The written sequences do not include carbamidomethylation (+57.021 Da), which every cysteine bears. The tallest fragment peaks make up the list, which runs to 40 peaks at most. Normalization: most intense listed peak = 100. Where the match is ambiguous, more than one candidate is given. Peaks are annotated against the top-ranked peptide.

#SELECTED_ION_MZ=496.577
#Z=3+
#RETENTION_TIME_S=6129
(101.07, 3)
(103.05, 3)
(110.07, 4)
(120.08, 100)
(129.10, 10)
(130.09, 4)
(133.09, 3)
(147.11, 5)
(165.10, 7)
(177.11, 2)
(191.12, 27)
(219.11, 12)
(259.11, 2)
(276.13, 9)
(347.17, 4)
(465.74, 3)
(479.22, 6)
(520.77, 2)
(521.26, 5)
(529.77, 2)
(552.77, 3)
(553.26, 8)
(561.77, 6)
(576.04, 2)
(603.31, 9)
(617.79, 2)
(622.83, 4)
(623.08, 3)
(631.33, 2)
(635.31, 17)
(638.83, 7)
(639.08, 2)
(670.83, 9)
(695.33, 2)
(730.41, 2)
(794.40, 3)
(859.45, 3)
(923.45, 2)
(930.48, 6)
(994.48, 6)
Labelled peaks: 147.11 -> y1, 695.33 -> y5, 794.40 -> y6, 923.45 -> y7, 994.48 -> y8, 561.77 -> y9 2+, 635.31 -> y10 2+, 670.83 -> y11 2+, 219.11 -> b2, 129.10 -> y1-H2O, 130.09 -> y1-NH3, 631.33 -> y5-CH4SO, 730.41 -> y6-CH4SO, 859.45 -> y7-CH4SO, 930.48 -> y8-CH4SO, 529.77 -> y9-CH4SO 2+, 552.77 -> y9-H2O 2+, 553.26 -> y9-NH3 2+, 603.31 -> y10-CH4SO 2+, 638.83 -> y11-CH4SO 2+, 191.12 -> a2, 276.13 -> FQ internal, 347.17 -> AFQ internal, 101.07 -> Q immonium, 120.08 -> F immonium
Ranking:
  FAFQAEVNRMM[Oxidation]K [0.50]
  FAFQAEVNRM[Oxidation]MK [0.45]
Same sequence; the site is what is uncertain.
Source protein: Endoplasmin (HSP90B1, P14625) | Taxon: Homo sapiens | Precursor neutral mass: 1486.709 Da

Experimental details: Sample: Homo sapiens. The sample: method: Q Exactive, LC-MS/MS. Enzymatic digestion was performed using trypsin. Fragmentation type: HCD.